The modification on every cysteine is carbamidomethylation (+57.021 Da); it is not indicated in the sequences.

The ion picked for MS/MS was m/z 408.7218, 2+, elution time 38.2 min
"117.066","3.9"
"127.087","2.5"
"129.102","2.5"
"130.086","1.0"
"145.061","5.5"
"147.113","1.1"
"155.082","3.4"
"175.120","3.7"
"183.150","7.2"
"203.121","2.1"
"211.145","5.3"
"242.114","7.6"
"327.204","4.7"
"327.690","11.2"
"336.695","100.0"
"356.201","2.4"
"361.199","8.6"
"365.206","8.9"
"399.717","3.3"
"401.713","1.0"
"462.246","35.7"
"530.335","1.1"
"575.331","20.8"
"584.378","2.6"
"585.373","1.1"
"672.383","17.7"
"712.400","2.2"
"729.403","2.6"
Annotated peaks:
175.120,y1 +R
361.199,y2 +W
462.246,y3 +T
575.331,y4 +L
672.383,y5 +P
336.695,y5^2
729.403,y6 +G
365.206,y6^2
145.061,b2 +SG
242.114,b3 +P
327.690,y5-H2O^2
356.201,y6-H2O^2
117.066,a2
399.717,parent-H2O^2
127.087,int GP-CO
155.082,int GP
183.150,int PL-CO
211.145,int PL
Assignment: SGPLTWR, 0.99
Modifications: none
Formula: C37H57N11O10
Mass error: +0.1 ppm
Explained intensity: 93%
Bonds covered: 6 of 6
Protein match: Conserved oligomeric Golgi complex subunit 4 (COG4, Q9H9E3)
Protein positions: 753-759
Organism: Homo sapiens
Order not fixed by the main ion series: none

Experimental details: The specimen is from Homo sapiens. Fragmentation was carried out by HCD.